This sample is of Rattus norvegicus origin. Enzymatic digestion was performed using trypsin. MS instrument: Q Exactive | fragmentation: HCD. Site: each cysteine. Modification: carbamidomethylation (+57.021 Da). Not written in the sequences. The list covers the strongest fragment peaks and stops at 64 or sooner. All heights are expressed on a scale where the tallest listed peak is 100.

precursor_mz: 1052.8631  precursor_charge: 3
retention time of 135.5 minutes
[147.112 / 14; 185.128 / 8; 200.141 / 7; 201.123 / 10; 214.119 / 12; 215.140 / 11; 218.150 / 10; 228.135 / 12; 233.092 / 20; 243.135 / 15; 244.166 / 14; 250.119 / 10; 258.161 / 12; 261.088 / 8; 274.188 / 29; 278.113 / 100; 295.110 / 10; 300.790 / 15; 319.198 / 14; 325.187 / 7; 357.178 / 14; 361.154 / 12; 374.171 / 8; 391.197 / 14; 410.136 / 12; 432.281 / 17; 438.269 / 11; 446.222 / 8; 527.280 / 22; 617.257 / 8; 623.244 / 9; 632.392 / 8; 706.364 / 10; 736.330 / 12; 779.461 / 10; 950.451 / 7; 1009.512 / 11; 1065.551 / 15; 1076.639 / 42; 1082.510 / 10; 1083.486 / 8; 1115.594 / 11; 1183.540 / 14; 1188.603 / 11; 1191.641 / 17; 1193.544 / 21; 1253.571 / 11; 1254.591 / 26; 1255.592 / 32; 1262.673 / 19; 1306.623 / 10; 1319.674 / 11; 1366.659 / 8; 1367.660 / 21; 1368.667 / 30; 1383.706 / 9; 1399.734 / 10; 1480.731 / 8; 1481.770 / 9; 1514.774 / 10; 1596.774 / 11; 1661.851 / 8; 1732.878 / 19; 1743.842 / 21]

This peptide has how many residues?
It has 28 residues.

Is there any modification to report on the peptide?
Yes. The peptide carries the following: oxidation on M7.

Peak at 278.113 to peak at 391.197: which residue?
Between the peaks lies a gap of 113.084, matching leucine or isoleucine (L/I), for which the residue mass is 113.084.

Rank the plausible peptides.
YNLENFM(+15.99)VINAVAFDHADPSIFTVLTAK (confident, 99%)

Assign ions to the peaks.
b2 = 278.113, y10 = 1076.639, b10 isotope = 1255.592, b10 = 1254.591, y16 = 1732.878, y11 = 1191.641, y4 = 432.281, int. LE = 243.135, y20++ = 1065.551, y3 = 319.198, b3 = 391.197, int. NLE = 357.178, y1 = 147.112, int. NL = 228.135, y22++ = 1188.603, y8-NH3++ = 438.269, int. LT = 215.140, y13 = 1399.734, y2-NH3 = 201.123, a2 = 250.119, y2 = 218.150, int. FM(+15.99) = 295.110, y14 = 1514.774, y7 = 779.461, y25++ = 1383.706, b2-NH3 = 261.088, y15 = 1661.851, y6 = 632.392, b5-NH3 = 617.257, b3-NH3 = 374.171, y2-H2O = 200.141

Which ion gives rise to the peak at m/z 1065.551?
For m/z 1065.551, the assignment is y20++: the last 20 residues (INAVAFDHADPSIFTVLTAK), charge 2+.

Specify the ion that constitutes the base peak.
The peak at m/z 278.113 is b2: the first 2 residues (YN), charge 1+.

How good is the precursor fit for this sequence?
Compared with the calculated m/z (1052.8619), the error amounts to +1.2 ppm.